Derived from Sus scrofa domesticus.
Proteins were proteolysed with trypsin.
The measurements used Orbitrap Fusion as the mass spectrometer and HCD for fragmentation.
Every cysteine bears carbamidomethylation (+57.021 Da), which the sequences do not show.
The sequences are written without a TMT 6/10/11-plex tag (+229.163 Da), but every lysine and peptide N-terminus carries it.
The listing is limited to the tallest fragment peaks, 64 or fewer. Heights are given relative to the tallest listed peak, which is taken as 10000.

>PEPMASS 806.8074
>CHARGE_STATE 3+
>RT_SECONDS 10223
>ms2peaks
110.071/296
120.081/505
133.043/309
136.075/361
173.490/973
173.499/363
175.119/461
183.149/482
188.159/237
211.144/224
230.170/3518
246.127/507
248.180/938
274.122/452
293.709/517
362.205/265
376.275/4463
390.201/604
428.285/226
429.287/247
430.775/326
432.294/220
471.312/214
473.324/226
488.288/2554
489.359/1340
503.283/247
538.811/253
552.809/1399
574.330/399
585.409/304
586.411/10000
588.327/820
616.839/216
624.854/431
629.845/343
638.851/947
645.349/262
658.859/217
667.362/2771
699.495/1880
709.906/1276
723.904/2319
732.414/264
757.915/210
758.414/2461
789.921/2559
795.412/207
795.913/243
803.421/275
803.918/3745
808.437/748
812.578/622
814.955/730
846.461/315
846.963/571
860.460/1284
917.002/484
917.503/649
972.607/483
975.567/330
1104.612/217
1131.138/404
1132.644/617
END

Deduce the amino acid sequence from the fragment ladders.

Converting the precursor at m/z 806.8074 (3+) to neutral mass gives 2417.400 Da.

y ladder from the C-terminus, baseline water + proton = 19.018:
y1 376.275: +357.257 = K(+229.16)
y2 489.359: +113.084 = L/I
y3 586.411: +97.052 = P
y4 699.495: +113.084 = L/I
y5 812.578: +113.083 = L/I
y6 972.607: +160.029 = C(+57.02)
Step from the last y ion to MH+: 1445.80 = a gap that this step does not resolve

b series, read from the N-terminus, beginning at a proton (1.007):
b1 390.201: +389.194 = C(+57.02) with the terminal +229.16
b2 503.283: +113.082 = L/I
b4 975.567: +472.284 = tentatively D + K(+229.16), order unknown
b5 1104.612: +129.045 = E

The complement of y 972.607 lies 342.20 from b 1104.612: tentatively R + W, order unknown

Putting the steps together: CL(472.284 Da)E(342.20 Da)CLLPLK. This is not a full sequence. L stands for leucine or isoleucine, which have the same mass.

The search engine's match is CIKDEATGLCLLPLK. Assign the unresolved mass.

472.284 = K[TMT6plex]D (calculated 472.285)
342.20 = ATGL (calculated 342.190)
The peptide's calculated mass is 2417.399 Da.

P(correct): 99%
Assignments:
376.275	y1 +K
489.359	y2 +L
586.411	y3 +P
293.709	y3²⁺
699.495	y4 +L
812.578	y5 +L
972.607	y6 +C
390.201	b1 +C
503.283	b2 +I
430.775	b3²⁺ +K
975.567	b4 +D
488.288	b4²⁺
1104.612	b5 +E
552.809	b5²⁺
588.327	b6²⁺ +A
638.851	b7²⁺ +T
667.362	b8²⁺ +G
723.904	b9²⁺ +L
803.918	b10²⁺ +C
860.460	b11²⁺ +L
917.002	b12²⁺ +L
629.845	b7-H2O²⁺
795.412	b10-NH3²⁺
362.205	a1
183.149	internal LP-CO
211.144	internal LP
246.127	internal LC-CO
274.122	internal LC
133.043	imm. C(cam)
230.170	intact tag
795.913	b10-NH3²⁺ isotope
917.503	b12²⁺ isotope